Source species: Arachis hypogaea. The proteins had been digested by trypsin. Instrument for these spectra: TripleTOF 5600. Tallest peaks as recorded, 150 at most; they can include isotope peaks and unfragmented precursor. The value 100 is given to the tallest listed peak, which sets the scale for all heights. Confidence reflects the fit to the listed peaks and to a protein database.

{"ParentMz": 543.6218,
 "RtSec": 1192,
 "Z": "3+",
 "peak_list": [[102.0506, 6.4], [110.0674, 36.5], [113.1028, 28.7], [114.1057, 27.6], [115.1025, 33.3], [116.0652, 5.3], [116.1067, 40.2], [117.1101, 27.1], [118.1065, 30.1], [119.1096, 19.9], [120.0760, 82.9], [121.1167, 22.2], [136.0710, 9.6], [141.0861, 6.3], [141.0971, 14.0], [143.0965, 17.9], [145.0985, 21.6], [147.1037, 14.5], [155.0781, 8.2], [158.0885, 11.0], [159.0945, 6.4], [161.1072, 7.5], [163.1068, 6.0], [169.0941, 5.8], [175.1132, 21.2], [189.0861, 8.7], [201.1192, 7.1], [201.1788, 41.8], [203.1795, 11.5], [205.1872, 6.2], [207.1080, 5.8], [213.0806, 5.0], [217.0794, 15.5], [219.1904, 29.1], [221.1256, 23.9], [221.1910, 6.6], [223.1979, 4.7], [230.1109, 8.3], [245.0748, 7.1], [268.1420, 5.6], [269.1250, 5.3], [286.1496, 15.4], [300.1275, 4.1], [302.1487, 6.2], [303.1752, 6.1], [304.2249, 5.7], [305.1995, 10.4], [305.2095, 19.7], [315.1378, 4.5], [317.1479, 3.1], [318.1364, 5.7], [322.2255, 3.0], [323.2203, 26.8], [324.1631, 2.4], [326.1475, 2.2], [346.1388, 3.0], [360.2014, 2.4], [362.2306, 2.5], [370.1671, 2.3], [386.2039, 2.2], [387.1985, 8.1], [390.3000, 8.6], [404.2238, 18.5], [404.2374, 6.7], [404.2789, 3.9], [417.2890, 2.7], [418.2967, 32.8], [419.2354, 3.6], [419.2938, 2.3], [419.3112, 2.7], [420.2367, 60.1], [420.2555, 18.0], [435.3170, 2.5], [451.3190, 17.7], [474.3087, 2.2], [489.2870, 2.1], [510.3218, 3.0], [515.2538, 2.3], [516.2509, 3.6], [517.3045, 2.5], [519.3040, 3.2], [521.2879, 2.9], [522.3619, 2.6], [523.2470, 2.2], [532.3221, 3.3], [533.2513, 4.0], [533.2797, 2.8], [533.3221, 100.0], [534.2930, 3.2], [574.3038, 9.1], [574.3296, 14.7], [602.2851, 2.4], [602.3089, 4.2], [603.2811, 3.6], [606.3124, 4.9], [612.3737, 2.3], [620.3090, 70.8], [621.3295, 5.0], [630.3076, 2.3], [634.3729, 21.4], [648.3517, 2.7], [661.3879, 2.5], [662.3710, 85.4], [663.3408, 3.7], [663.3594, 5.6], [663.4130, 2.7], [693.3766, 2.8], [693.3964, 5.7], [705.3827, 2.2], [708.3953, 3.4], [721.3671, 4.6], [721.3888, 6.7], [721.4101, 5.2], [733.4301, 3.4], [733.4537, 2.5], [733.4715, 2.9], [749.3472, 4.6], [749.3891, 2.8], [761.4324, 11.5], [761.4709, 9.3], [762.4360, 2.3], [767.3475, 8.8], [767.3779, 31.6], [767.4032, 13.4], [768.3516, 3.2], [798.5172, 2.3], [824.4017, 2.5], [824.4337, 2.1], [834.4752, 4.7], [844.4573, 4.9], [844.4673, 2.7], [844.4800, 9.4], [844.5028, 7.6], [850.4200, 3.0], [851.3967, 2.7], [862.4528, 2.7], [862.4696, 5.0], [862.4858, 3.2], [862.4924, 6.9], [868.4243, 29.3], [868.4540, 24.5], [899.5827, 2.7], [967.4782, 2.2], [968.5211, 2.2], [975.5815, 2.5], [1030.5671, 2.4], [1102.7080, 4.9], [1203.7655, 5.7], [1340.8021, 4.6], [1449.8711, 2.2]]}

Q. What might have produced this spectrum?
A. [+304.2054]-IDEVTFSETQR
Confidence: 99%
Close rivals: n/a

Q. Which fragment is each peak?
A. 533.3221 -> b2; 662.3710 -> b3; 620.3090 -> y5; 116.1067 -> tag reporter; 115.1025 -> tag reporter; 418.2967 -> b1; 767.3779 -> y6; 118.1065 -> tag reporter; 868.4243 -> y7; 113.1028 -> tag reporter; 114.1057 -> tag reporter; 117.1101 -> tag reporter; 121.1167 -> tag reporter; 634.3729 -> a3; 119.1096 -> tag reporter; 404.2238 -> y3; 286.1496 -> y2-NH3; 761.4324 -> b4; 844.4800 -> b5-H2O; 390.3000 -> a1; 387.1985 -> y3-NH3; 303.1752 -> y2; 749.3472 -> y6-H2O; 603.2811 -> y5-NH3; 516.2509 -> y4-NH3; 862.4858 -> b5; 850.4200 -> y7-H2O; 851.3967 -> y7-NH3; 602.2851 -> y5-H2O; 515.2538 -> y4-H2O; 762.4360 -> b4 13C; 967.4782 -> y8

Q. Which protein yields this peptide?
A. BED-type domain-containing protein (Ahy_A01g001245, A0A445EMG9), residues 223 to 233.

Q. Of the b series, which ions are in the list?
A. b1, b2, b3, b4 and b5.

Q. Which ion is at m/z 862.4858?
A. m/z 862.4858 is due to b5, that is, the first 5 residues (IDEVT), charge 1+.